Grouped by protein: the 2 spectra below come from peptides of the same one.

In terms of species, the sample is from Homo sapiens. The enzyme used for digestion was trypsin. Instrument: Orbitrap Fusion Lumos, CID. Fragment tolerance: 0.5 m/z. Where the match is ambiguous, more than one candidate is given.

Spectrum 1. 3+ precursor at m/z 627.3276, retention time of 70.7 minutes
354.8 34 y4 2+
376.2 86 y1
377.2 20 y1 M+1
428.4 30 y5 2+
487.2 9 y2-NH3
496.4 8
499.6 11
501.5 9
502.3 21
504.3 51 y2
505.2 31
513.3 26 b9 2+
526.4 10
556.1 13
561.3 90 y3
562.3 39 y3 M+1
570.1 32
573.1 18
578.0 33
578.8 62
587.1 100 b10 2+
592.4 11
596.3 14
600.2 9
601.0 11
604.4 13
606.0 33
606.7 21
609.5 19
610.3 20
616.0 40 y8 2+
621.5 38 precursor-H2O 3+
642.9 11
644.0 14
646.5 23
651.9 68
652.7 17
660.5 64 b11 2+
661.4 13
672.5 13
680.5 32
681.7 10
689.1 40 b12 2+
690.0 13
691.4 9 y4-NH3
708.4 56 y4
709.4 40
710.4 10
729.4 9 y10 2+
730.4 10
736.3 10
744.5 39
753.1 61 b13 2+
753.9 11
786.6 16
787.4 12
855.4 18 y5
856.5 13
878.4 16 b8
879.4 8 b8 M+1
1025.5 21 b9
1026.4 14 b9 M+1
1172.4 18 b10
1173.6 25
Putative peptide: AITHLNNNFM(ox)FGQK(tmt) [firm]

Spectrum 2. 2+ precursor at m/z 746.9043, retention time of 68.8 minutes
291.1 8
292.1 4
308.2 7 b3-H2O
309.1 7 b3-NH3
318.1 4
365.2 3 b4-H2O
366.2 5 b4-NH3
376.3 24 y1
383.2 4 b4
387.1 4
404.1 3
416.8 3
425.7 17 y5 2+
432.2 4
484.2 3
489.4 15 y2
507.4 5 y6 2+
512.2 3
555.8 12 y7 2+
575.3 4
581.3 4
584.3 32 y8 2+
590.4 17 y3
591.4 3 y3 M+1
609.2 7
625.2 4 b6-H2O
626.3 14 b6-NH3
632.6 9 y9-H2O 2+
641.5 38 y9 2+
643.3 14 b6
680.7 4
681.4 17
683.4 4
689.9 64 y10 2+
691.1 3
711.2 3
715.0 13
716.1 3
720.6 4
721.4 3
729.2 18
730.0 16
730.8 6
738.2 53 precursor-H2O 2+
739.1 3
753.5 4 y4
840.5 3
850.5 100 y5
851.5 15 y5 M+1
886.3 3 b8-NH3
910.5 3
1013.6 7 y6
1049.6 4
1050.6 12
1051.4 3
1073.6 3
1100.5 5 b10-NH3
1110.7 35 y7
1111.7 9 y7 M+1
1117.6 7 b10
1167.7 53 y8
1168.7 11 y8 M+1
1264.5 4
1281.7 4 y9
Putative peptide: NPNGPYPYTLK(tmt) [firm]

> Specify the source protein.
Heterogeneous nuclear ribonucleoprotein L (HNRNPL, P14866).

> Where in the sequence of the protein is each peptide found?
AITHLNNNFMFGQK (435-448), NPNGPYPYTLK (569-579).

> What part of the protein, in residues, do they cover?
Sequence coverage: 25/589 residues, 4%.